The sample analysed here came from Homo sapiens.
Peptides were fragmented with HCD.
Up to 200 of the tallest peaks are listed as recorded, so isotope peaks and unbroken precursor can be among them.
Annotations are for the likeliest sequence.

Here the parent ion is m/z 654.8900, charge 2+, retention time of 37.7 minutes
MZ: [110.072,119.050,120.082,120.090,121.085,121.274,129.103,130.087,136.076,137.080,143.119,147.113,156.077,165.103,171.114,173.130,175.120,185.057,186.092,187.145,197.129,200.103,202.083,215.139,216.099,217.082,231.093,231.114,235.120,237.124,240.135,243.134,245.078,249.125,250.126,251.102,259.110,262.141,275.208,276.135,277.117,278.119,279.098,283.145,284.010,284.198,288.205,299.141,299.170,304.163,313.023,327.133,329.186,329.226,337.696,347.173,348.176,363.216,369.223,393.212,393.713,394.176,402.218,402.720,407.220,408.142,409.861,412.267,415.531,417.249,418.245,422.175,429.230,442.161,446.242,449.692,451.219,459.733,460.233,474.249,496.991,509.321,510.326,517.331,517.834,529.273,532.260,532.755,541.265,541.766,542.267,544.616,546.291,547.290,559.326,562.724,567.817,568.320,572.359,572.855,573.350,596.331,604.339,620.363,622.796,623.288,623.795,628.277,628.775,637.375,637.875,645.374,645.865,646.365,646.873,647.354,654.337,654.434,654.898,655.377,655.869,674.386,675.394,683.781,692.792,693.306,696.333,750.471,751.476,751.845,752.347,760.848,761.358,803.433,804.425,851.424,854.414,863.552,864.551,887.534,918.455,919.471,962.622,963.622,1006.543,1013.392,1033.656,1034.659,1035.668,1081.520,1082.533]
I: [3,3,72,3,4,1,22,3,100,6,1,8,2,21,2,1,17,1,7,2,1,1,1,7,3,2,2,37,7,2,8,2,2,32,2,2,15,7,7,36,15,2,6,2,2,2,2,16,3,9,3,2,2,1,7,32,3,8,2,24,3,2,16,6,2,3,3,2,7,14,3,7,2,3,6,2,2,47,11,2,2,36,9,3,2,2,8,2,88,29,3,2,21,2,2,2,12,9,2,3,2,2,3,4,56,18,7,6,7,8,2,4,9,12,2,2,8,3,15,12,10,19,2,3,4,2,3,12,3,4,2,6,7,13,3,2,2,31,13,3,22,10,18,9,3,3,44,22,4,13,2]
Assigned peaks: imm. F 120.082, y9 1033.656, b2 276.135, y4 509.321, b3 347.173, y7 863.552, y9 isotope 1034.659, y1-H2O 129.103, y8 962.622, b2-NH3 259.110, p 2+ 654.898, y7 isotope 864.551, y6 750.471, y4 isotope 510.326, y8 isotope 963.622, PHK internal 363.216, y5 637.375, y1 147.113, y2 275.208, b4 446.242, y9 2nd isotope 1035.668, imm. F isotope 121.085, y5-NH3 620.363, b3 isotope 348.176, y1-NH3 130.087, y6 isotope 751.476, y10-NH3 2+ 572.855, a4 418.245, y9 2+ 517.331, imm. H 110.072, y3 412.267, y9 2+ isotope 517.834, b5 559.326, AVL internal 284.198
Peptide: FQAVLLQPHKK
Probability correct: 0.90
Competing matches: n/a
Mods: none
Molecular formula: C62H101N17O14
Monoisotopic mass: 1307.7714 Da
Error: -4.5 ppm
From protein: V-type proton ATPase subunit C 2 (ATP6V1C2, Q8NEY4)
Precursor neutral mass: 1307.765 Da
Residues whose order the peaks leave open: F1-Q2